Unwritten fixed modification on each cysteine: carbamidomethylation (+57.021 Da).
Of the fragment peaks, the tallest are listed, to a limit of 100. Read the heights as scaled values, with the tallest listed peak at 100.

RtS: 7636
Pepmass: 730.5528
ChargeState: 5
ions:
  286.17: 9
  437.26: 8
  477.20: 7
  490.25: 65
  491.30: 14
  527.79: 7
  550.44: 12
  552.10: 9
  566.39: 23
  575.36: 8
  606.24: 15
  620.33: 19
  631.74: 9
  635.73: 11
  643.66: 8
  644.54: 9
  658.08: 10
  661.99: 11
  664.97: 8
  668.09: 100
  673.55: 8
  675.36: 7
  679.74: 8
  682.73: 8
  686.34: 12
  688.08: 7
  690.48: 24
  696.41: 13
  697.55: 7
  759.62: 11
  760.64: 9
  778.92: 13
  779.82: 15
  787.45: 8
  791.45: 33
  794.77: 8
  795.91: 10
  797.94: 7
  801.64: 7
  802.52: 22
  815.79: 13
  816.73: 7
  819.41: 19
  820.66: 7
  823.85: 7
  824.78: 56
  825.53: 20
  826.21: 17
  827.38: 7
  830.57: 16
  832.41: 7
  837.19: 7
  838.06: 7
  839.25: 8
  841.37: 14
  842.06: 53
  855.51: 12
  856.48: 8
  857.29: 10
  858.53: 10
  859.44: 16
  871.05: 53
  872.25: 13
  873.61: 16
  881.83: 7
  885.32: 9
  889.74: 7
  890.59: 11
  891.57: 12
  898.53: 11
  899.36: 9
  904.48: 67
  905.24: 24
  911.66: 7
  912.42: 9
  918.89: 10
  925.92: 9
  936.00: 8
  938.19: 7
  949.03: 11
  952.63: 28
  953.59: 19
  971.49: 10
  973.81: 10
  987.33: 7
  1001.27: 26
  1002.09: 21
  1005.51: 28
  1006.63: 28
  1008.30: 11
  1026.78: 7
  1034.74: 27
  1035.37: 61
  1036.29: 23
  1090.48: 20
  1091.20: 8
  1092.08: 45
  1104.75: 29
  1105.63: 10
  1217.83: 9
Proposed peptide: AVDPTCKPSPCDCCPPPELPGGPSVFIFPPKPK
Confidence: fairly high, 90%
Modifications: only the fixed ones
Molecular formula: C163H250N40O47S4
Calculated monoisotopic mass: 3647.7285 Da
Error: -0.2 ppm
Intensity explained: 28%
Organism: Bos taurus
Observed mass: 3647.728 Da
Stretches of unproven order: A1-D3, P4-D12, L19-F28, P29-K33
Peaks accounted for: b3 286.17, y5 566.39, b12++ 664.97, y19+++ 668.09, y6-NH3 696.41, y6-NH3 iso1 697.55, y15++ 791.45, b14++ 824.78, y16++ 855.51, b15++ 873.61, y17++ 904.48, y18++ 952.63, y19++ 1001.27, b18++ 1035.37

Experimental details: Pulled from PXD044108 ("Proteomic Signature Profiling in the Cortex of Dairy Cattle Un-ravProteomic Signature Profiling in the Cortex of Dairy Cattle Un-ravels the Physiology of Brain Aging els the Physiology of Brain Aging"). The sample material stems from Bos taurus. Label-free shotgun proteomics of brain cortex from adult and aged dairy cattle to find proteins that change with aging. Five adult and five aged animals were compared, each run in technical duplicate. The sample: material: brain cortex; health: healthy; treatment: aged (16-24 years). Protease used: trypsin. For these measurements the instrument was LTQ Orbitrap and fragmentation was done by CID. Low-resolution MS/MS; allow 0.5 m/z on fragment masses.